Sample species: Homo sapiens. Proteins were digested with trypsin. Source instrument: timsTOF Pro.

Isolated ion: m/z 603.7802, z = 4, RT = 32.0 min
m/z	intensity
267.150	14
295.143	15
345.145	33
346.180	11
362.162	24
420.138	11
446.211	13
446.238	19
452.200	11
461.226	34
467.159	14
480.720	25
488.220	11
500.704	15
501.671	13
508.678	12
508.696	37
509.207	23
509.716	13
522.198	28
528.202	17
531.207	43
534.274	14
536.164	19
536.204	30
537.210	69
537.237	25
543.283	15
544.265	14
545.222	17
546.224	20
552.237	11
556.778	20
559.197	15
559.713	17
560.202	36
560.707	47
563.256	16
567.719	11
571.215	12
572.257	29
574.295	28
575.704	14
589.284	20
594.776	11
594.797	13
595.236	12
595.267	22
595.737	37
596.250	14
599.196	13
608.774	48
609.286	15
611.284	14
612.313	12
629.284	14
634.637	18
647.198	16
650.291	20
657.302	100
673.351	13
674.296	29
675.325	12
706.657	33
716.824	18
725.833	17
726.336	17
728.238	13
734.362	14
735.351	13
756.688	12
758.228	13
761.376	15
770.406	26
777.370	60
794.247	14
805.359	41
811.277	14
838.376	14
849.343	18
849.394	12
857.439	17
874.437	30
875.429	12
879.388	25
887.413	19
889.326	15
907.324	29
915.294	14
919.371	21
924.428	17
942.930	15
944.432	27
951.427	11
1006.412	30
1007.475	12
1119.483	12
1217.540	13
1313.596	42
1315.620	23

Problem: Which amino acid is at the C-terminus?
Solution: It is lysine (K).

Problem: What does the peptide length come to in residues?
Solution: Its length is 20 residues.

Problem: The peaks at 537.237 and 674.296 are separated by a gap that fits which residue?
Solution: The spacing of 137.059 matches histidine (H), whose residue mass is 137.059.

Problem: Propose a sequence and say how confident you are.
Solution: FFSEQVSHHPPISAC(+71.04)HC(+71.04)ESK - high, 99%

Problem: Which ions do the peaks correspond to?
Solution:
- 267.150: a2
- 295.143: b2
- 446.211: int ISAC(+71.04)
- 461.226: int VSHH
- 537.237: y4
- 608.774: y10^2
- 634.637: y16^3
- 657.302: y11^2
- 674.296: y5
- 706.657: y18^3
- 716.824: y12-H2O^2
- 725.833: y12^2
- 726.336: y12^2 M+1
- 887.413: y15^2
- 919.371: y7
- 942.930: y16-NH3^2
- 944.432: b8-H2O
- 951.427: y16^2
- 1006.412: y8
- 1119.483: y9
- 1313.596: y11

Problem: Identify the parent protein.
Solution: Oxysterol-binding protein-related protein 6 (OSBPL6, Q9BZF3), residues 667 to 686.

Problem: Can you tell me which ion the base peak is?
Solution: Identity of m/z 657.302: y11^2 - the last 11 residues (PPISACHCESK), charge 2+.

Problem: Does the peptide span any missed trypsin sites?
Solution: None present.

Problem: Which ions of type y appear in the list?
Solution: y4, y5, y7, y8, y9, y10, y11, y12, y15, y16 and y18.